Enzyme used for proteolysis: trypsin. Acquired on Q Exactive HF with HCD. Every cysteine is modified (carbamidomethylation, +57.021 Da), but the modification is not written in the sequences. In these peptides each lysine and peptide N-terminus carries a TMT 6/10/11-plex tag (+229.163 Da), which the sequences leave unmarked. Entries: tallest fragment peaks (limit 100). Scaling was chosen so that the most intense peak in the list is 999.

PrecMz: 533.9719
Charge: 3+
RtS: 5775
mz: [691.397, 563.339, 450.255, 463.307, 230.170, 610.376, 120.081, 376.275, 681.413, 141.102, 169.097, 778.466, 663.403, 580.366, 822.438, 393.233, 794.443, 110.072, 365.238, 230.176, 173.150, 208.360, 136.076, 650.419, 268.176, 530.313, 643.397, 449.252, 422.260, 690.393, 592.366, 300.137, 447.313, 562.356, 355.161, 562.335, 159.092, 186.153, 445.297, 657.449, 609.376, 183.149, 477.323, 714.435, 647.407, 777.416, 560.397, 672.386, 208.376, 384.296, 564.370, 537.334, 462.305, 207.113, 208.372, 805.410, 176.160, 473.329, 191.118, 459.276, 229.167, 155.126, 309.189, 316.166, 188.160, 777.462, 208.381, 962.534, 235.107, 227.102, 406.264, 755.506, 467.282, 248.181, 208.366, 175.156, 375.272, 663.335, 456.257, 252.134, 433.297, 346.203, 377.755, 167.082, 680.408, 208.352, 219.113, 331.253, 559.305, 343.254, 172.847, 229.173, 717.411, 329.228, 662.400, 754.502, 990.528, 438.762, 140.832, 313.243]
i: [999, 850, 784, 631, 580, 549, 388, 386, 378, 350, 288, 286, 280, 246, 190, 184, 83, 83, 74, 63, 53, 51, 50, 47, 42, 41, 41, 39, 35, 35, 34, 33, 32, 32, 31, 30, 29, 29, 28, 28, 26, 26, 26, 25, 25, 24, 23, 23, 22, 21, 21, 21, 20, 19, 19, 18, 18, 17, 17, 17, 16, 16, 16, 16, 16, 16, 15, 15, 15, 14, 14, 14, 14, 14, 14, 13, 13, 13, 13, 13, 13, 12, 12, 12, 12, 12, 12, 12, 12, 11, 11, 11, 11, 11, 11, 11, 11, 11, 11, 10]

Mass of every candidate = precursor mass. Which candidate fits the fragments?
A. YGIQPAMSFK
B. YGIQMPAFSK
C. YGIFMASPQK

Option B.

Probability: 99%
Identified fragments: [(120.081, "Imm-F"), (136.076, "Imm-Y"), (141.102, "int. PA-CO"), (169.097, "int. PA"), (191.118, "int. AF-CO"), (207.113, "int. FS-CO"), (219.113, "int. AF"), (230.170, "cleaved tag"), (235.107, "int. FS"), (300.137, "int. MPA"), (316.166, "int. PAF"), (365.238, "a_1"), (376.275, "y_1"), (393.233, "b_1"), (422.260, "a_2"), (445.297, "y_2-H2O"), (450.255, "b_2"), (463.307, "y_2"), (563.339, "b_3"), (592.366, "y_3-H2O"), (610.376, "y_3"), (663.403, "y_4-H2O"), (681.413, "y_4"), (691.397, "b_4"), (778.466, "y_5"), (794.443, "a_5"), (805.410, "b_5-NH3"), (822.438, "b_5"), (962.534, "a_7"), (990.528, "b_7")]